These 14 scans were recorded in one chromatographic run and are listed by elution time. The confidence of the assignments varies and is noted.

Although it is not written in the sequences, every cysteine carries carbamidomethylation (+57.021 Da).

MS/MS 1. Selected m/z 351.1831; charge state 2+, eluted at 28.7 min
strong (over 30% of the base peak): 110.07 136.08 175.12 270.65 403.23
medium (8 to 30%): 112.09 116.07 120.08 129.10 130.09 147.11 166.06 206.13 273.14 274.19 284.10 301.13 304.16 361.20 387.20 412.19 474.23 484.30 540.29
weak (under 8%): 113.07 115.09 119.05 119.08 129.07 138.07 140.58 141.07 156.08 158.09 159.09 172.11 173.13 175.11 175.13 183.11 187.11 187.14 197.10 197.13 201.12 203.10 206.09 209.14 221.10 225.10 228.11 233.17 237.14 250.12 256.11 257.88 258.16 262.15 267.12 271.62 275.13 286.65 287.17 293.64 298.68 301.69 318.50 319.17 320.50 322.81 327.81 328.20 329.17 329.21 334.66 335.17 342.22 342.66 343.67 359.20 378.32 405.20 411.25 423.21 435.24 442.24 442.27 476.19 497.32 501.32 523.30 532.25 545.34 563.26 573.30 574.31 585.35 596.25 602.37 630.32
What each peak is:
R-17 immonium	112.09
b(2)	129.07
y(1)-17	158.09
y(1)	175.12
y(3)	387.20
y(4)	474.23
y(5)	573.30
y(6)	630.32
Candidate: AGVSPDR [favoured, 80%]

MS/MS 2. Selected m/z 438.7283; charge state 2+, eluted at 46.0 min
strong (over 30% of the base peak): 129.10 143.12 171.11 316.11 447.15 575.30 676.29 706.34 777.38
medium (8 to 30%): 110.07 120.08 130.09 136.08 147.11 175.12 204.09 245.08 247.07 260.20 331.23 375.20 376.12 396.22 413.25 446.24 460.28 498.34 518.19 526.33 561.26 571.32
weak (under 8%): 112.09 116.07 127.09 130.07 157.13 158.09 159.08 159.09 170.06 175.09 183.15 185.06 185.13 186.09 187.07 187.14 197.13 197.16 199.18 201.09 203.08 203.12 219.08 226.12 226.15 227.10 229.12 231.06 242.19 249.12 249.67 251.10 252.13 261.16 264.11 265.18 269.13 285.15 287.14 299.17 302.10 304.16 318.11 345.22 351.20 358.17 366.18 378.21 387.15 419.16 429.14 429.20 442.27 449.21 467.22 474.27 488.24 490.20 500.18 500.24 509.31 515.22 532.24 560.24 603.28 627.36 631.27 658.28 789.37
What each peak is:
y(1)-18	129.10
y(1)-17	130.09
a(2)	143.12
y(1)	147.11
int(AL-28)	157.13
b(2)	171.11
int(AM-28)	175.09
int(AL)	185.13
int(EA)	201.09
int(AM)	203.08
int(MD-28)	219.08
y(2)-18	242.19
int(DE)	245.08
int(MD)	247.07
y(2)	260.20
int(DEA)	316.11
int(AMD)	318.11
y(3)	331.23
int(MDE)	376.12
int(DEAL)	429.20
y(4)-18	442.27
int(AMDE)	447.15
y(4)	460.28
y(5)	575.30
y(6)	706.34
y(7)	777.38
Candidate: VAMDEALK [secure, 99%]
Calculated monoisotopic mass: 875.4423 Da
Mass error: -0.2 ppm
Protein match: tryptophan synthase (GQ588_08295, A0A857DH23)
Likely also present: VEHTIYPEAVR, 3+, precursor 438.57. Ions: y(1) 175.12, b(2) 229.12, y(3) 345.22, b(3) 366.18, b(4) 467.22, y(4) 474.27, y(5) 571.32

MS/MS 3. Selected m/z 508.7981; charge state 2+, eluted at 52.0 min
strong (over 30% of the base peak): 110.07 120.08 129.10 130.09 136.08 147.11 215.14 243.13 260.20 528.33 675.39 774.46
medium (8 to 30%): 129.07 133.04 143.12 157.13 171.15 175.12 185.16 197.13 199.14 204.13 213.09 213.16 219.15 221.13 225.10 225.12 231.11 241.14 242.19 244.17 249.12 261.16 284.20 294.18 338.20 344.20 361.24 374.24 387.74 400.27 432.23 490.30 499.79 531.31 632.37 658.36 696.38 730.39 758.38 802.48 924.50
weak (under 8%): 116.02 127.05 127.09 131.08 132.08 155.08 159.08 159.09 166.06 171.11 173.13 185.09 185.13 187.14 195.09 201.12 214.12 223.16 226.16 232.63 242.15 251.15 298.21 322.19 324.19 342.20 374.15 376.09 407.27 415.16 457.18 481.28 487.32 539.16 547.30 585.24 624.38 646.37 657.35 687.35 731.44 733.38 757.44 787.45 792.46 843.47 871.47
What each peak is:
F immonium	120.08
y(1)-18	129.10
y(1)-17	130.09
y(1)	147.11
a(2)	215.14
b(2)-18	225.12
y(2)-18	226.16
b(2)	243.13
y(2)	244.17
b(3)-18	324.19
y(5)^2	338.20
b(3)	342.20
y(6)^2	387.74
y(3)	400.27
int(FQR)	432.23
prec-18^2	499.79
y(4)	528.33
int(VFQR)	531.31
y(5)-17	658.36
y(5)	675.39
y(6)-17	757.44
y(6)	774.46
Candidate: EIVFQRPK [probable, 95%]
Calculated monoisotopic mass: 1015.5815 Da
Mass error: +0.2 ppm
Protein match: 2-oxoglutarate oxidoreductase (GQ588_09200, A0A857DIN1)

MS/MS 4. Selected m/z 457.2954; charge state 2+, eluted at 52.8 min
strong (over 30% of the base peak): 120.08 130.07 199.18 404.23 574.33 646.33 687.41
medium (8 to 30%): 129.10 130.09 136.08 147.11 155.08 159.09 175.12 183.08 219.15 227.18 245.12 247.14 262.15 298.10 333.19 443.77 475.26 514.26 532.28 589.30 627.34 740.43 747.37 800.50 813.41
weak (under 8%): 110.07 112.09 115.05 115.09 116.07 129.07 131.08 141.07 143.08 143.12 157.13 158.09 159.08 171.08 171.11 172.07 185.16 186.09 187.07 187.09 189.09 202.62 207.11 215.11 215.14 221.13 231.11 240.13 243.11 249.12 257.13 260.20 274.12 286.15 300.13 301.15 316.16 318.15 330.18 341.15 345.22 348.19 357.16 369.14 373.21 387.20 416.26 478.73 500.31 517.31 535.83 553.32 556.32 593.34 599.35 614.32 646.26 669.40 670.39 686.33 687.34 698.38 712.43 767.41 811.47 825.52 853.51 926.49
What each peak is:
R-17 immonium	112.09
y(1)-17	158.09
y(1)	175.12
a(2)	199.18
b(2)	227.18
int(GTAA)	301.15
y(3)	345.22
y(4)	416.26
y(5)	517.31
y(6)-18	556.32
y(6)	574.33
y(7)-18	669.40
y(7)-17	670.39
y(7)	687.41
y(8)	800.50
Candidate: IILGTAAVR [secure, 99%]
Calculated monoisotopic mass: 912.5757 Da
Mass error: +0.7 ppm
Protein match: 1-(5-phosphoribosyl)-5-[(5-phosphoribosylamino)methylideneamino] imidazole-4-carboxamide isomerase (hisA, A0A857DKV2)
Likely also present: VFTSWTGGGAAASR, 3+, precursor 456.56. Ions: b(2) 247.14, y(2) 262.15, y(3) 333.19, b(3) 348.19, y(4) 404.23, y(5) 475.26, y(6) 532.28, y(7) 589.30, y(8) 646.33, y(9) 747.37

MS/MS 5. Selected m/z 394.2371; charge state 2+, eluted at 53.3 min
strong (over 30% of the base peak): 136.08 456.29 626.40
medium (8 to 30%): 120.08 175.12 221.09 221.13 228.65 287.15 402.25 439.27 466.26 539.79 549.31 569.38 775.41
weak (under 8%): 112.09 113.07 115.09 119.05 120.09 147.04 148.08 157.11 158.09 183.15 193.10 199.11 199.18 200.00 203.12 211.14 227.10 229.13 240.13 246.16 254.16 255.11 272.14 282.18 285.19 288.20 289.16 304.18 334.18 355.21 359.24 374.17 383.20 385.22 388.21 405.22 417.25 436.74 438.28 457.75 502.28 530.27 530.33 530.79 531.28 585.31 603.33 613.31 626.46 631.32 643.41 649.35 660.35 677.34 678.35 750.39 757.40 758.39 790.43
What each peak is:
R-17 immonium	112.09
y(1)-18	157.11
y(1)-17	158.09
y(1)	175.12
b(3)-18	240.13
y(2)	288.20
y(3)	417.25
y(4)	530.33
y(5)	643.41
Candidate: GSLIEIR [probable, 85%]
Calculated monoisotopic mass: 786.4600 Da
Mass error: -0.4 ppm
Protein match: FCD domain-containing protein (GQ588_09610, A0A857DHN9)
Likely also present: TFRPEFLNR, 3+, precursor 393.88. Ions: y(2) 289.16, y(3) 402.25, b(3) 405.22, b(4) 502.28, y(4) 549.31, b(5) 631.32, y(5) 678.35, y(6) 775.41

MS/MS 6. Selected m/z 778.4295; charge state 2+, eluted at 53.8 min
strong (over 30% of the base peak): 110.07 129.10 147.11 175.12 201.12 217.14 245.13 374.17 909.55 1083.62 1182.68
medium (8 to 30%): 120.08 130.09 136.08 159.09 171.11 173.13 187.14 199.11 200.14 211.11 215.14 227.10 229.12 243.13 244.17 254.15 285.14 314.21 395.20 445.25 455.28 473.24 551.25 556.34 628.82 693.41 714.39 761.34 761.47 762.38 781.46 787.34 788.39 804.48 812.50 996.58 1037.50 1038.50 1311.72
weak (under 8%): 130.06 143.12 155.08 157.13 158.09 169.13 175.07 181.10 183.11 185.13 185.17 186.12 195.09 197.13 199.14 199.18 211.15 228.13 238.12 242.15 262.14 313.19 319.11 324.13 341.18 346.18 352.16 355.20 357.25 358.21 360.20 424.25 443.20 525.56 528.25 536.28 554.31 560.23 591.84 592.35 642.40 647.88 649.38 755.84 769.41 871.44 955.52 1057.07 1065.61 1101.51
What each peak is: nothing assigned
Candidate: unassigned

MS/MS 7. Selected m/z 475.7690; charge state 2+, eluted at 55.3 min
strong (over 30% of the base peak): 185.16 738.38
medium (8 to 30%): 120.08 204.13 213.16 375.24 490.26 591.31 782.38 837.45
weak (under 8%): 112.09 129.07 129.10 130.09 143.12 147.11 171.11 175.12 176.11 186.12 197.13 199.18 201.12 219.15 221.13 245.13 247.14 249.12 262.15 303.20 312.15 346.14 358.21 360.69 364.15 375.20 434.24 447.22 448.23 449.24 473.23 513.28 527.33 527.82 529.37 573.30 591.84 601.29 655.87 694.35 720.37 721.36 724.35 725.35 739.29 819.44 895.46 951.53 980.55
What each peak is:
R-17 immonium	112.09
F immonium	120.08
y(1)	175.12
a(2)	185.16
int(IS)	201.12
b(2)	213.16
int(VF-28)	219.15
int(FT-28)	221.13
y(2)-17	245.13
int(VF)	247.14
int(FT)	249.12
y(2)	262.15
int(FTD-18)	346.14
y(3)-17	358.21
y(6)-18^2	360.69
int(FTD)	364.15
y(3)	375.24
y(4)-17	473.23
y(4)	490.26
y(5)-18	573.30
y(5)	591.31
y(6)-18	720.37
y(6)-17	721.36
y(6)	738.38
y(7)-18	819.44
y(7)	837.45
Candidate: IVFTDISR [secure, 98%]
Calculated monoisotopic mass: 949.5233 Da
Mass error: +0.2 ppm
Protein match: 1-(5-phosphoribosyl)-5-[(5-phosphoribosylamino)methylideneamino] imidazole-4-carboxamide isomerase (hisA, A0A857DKV2)

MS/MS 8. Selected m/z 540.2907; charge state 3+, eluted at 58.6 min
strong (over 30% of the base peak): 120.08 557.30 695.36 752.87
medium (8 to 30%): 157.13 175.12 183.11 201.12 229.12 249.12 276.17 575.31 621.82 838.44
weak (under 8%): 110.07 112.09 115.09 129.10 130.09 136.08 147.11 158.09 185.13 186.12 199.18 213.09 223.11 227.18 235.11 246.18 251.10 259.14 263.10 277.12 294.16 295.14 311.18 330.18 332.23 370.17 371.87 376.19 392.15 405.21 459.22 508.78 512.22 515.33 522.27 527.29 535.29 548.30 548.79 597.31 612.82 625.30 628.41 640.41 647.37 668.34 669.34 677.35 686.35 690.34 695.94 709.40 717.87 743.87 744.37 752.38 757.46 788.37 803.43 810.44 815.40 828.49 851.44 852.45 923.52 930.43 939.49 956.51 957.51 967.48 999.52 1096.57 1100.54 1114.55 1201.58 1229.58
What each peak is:
y(1)-18	129.10
y(1)-17	130.09
Y immonium	136.08
y(1)	147.11
a(2)	157.13
b(2)	185.13
y(3)	332.23
y(5)	548.30
b(6)	625.30
y(6)	647.37
y(12)^2	669.34
y(13)^2	717.87
y(7)	810.44
y(8)	923.52
Candidate: ALPPDMALYVTDGKK [probable, 90%]
Calculated monoisotopic mass: 1617.8436 Da
Mass error: +4.1 ppm
Protein match: Chemotaxis protein (GQ588_04745, A0A857DGR5)

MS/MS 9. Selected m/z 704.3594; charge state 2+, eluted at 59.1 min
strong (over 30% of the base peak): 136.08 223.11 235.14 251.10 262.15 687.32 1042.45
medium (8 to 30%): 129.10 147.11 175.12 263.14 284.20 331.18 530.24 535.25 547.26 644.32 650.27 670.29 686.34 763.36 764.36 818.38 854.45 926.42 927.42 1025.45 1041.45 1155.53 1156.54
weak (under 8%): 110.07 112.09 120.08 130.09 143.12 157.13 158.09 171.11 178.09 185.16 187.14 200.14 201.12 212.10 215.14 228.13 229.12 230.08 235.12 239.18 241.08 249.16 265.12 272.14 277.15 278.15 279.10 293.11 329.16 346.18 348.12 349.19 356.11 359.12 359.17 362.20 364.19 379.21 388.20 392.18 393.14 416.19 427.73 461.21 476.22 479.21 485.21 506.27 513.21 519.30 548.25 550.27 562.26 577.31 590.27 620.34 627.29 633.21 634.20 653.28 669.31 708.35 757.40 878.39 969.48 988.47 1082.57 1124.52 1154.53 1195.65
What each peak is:
F immonium	120.08
y(1)-18	129.10
y(1)-17	130.09
a(2)	143.12
y(1)	147.11
b(2)	171.11
b(3)	284.20
y(3)	362.20
y(7)	763.36
y(8)	878.39
y(9)	1025.45
y(10)	1124.52
Candidate: GLLVFDGNTENTK [probable, 90%]
Calculated monoisotopic mass: 1406.7042 Da
Mass error: +0.1 ppm
Protein match: 23S rRNA (Uracil(1939)-C(5))-methyltransferase RlmD (rlmD, A0A857DIF0)
Likely also present: SYLDYIDSADSR, 2+, precursor 702.82. Ions: y(1) 175.12, b(2) 251.10, y(2) 262.15, b(3) 364.19, b(4) 479.21, y(5) 535.25, y(6) 650.27, y(8) 926.42, y(9) 1041.45, y(10) 1154.53

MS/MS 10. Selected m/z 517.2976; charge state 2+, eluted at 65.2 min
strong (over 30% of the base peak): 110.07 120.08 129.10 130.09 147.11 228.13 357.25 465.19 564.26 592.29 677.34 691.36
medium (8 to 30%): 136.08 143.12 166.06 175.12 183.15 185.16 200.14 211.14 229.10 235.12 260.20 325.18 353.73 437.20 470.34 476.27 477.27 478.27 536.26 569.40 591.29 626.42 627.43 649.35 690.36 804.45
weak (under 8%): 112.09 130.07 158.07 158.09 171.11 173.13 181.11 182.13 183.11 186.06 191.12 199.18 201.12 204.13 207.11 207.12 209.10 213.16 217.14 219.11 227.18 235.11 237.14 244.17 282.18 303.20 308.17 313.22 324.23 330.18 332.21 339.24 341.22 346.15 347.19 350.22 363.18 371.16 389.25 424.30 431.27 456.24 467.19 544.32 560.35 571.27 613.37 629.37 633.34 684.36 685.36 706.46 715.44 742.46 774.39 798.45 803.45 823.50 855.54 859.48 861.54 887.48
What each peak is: nothing assigned
Candidate: unassigned
Several fragments fit a peptide of similar m/z: GGLLVDLGMR, 2+, precursor 515.79. Ions: y(1) 175.12, b(3) 228.13, b(4) 341.22, y(3) 363.18, y(4) 476.27, y(5) 591.29, y(6) 690.36, y(7) 803.45

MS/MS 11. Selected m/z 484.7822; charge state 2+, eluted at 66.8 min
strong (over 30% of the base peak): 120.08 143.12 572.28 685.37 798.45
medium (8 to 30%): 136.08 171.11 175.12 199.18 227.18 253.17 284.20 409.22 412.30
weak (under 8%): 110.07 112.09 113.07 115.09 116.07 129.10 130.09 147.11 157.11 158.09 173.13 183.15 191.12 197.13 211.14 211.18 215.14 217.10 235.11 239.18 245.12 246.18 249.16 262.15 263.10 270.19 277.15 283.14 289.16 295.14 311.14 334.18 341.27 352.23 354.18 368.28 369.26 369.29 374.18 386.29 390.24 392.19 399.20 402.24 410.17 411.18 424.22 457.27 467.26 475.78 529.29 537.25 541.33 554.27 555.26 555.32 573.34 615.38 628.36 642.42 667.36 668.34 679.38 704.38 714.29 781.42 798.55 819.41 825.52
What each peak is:
R-17 immonium	112.09
F immonium	120.08
Y immonium	136.08
a(2)	143.12
y(1)-18	157.11
y(1)-17	158.09
b(2)	171.11
y(1)	175.12
int(LL-28)	199.18
int(FS-18)	217.10
int(LL)	227.18
int(FS)	235.11
y(2)-17	245.12
int(LY-28)	249.16
y(2)	262.15
int(LY)	277.15
int(YF-28)	283.14
b(3)	284.20
int(YF)	311.14
int(LLY)	390.24
y(3)-17	392.19
y(3)	409.22
int(LYF)	424.22
prec-18^2	475.78
y(4)-18	554.27
y(4)-17	555.26
y(4)	572.28
y(5)-18	667.36
y(5)-17	668.34
y(5)	685.37
y(6)-17	781.42
y(6)	798.45
Candidate: GLLLYFSR [probable, 95%]
Calculated monoisotopic mass: 967.5491 Da
Mass error: +0.8 ppm
Protein match: Phenylalanine--tRNA ligase alpha subunit (pheS, A0A857DF39)

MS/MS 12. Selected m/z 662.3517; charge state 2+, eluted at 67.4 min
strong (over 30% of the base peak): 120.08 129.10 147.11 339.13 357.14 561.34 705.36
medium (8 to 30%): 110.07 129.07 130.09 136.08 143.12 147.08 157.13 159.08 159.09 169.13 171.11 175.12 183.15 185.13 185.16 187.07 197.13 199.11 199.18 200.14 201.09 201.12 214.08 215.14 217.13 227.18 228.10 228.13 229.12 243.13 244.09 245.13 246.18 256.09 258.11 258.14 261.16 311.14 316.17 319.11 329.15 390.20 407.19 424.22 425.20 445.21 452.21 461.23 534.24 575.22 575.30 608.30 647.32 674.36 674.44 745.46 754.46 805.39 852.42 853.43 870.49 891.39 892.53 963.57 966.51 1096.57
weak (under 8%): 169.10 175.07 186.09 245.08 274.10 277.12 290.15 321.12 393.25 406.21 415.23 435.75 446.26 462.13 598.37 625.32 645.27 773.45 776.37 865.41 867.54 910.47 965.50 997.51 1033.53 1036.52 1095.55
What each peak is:
F immonium	120.08
y(1)-18	129.10
y(1)-17	130.09
a(2)	147.08
y(1)	147.11
b(2)	175.07
b(3)-18	214.08
y(2)	246.18
int(SGE-18)	256.09
int(SGE)	274.10
int(AFA)	290.15
int(PAF)	316.17
y(3)	393.25
int(PAFV)	415.23
y(5)	561.34
y(7)	745.46
y(8)	892.53
y(9)	963.57
Candidate: SSGEAFALPAFVK [secure, 99%]
Calculated monoisotopic mass: 1322.6871 Da
Mass error: +1.4 ppm
Protein match: Patatin-like phospholipase family protein (GQ588_11420, A0A857DIN6)
Likely also present: GAEMANAVLMEPVVEAEVK, 3+, precursor 663.00. Ions: b(2) 129.07, b(3) 258.11, y(4) 446.26, y(5) 575.30, b(7) 645.27, y(8) 870.49

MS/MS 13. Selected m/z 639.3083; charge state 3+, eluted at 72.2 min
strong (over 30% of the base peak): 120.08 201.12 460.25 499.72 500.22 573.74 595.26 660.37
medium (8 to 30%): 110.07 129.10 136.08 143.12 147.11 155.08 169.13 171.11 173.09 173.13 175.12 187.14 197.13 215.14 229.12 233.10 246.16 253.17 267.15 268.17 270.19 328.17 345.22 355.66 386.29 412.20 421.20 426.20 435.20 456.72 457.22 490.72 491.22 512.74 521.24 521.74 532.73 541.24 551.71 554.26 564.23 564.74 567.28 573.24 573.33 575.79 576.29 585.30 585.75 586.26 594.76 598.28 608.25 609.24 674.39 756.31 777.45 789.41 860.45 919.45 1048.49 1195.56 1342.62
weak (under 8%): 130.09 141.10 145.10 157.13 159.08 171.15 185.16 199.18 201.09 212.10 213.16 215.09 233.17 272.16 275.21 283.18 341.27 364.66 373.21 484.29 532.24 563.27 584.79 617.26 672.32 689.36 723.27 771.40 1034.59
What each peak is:
F immonium	120.08
y(1)-18	129.10
y(1)-17	130.09
y(1)	147.11
a(2)	201.12
b(2)	229.12
y(2)	275.21
y(3)-17	373.21
y(10)^2	598.28
y(6)	689.36
y(8)	919.45
y(9)	1048.49
y(10)	1195.56
y(11)	1342.62
Candidate: DIMTLFFETENNADKK [secure, 99%]
Calculated monoisotopic mass: 1914.9033 Da
Mass error: -0.1 ppm
Protein match: Phenylacetate-coenzyme A ligase (GQ588_07945, A0A857DKT2)

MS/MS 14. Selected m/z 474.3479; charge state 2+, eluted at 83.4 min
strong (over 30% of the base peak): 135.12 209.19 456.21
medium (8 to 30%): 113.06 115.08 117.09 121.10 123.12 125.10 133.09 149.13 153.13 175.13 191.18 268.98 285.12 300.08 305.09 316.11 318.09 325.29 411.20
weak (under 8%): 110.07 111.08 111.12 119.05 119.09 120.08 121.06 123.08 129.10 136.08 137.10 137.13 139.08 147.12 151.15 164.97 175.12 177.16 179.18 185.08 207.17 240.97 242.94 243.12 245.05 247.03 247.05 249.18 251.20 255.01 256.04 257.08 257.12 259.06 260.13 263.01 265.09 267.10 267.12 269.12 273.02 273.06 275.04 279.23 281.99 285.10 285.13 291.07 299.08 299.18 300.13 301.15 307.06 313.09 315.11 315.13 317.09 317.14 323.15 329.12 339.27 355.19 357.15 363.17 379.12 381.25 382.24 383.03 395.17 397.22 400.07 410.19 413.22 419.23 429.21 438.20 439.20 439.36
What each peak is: nothing assigned
Candidate: unknown

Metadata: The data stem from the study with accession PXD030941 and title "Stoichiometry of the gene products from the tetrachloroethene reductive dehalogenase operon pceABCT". Source organism: Dehalobacter restrictus. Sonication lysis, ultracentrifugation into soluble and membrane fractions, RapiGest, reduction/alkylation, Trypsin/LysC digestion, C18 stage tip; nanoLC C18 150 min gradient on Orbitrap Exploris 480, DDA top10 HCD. Digestion protease: trypsin. Fragmentation was carried out by HCD, with Orbitrap Exploris 480 as the instrument.